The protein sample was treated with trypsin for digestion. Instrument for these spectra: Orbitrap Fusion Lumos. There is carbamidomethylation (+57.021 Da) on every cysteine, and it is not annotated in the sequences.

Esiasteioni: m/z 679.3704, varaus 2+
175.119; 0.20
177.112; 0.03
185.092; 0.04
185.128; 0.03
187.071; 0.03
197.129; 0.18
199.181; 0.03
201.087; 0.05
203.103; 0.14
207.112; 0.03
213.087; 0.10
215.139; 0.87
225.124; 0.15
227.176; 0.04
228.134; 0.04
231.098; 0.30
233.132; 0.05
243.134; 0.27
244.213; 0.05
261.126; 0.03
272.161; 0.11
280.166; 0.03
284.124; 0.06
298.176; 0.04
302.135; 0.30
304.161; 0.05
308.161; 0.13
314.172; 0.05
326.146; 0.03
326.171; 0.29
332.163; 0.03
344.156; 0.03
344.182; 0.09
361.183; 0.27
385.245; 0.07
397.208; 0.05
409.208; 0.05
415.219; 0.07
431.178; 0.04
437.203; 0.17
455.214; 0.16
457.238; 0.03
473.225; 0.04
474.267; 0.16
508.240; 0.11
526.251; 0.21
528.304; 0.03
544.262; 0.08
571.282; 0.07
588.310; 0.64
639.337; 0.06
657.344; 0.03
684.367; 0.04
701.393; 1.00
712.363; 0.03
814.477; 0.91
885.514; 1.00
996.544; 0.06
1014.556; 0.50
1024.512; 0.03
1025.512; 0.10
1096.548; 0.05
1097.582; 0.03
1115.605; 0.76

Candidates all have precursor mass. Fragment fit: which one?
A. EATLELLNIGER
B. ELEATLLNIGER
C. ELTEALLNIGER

The answer is ELTEALLNIGER, option C. The counts of b and y ions that match are 12 for A, 11 for B and 15 for C.

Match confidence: 99%
Assignments:
y1: 175.12
AL internal: 185.13
GE internal: 187.07
LL-CO internal: 199.18
EA internal: 201.09
TE-CO internal: 203.10
TE-H2O internal: 213.09
a2: 215.14
b2-H2O: 225.12
LL internal: 227.18
LN internal: 228.13
TE internal: 231.10
b2: 243.13
TEA-H2O internal: 284.12
TEA internal: 302.14
y2: 304.16
EAL internal: 314.17
b3-H2O: 326.17
y3-NH3: 344.16
b3: 344.18
y3: 361.18
LTEA internal: 415.22
b4-H2O: 455.21
y4-NH3: 457.24
b4: 473.23
y4: 474.27
b5-H2O: 526.25
b5: 544.26
y5-NH3: 571.28
y5: 588.31
b6-H2O: 639.34
b6: 657.34
y6-NH3: 684.37
y6: 701.39
y7: 814.48
y8: 885.51
y9-H2O: 996.54
y9: 1014.56
y10: 1115.61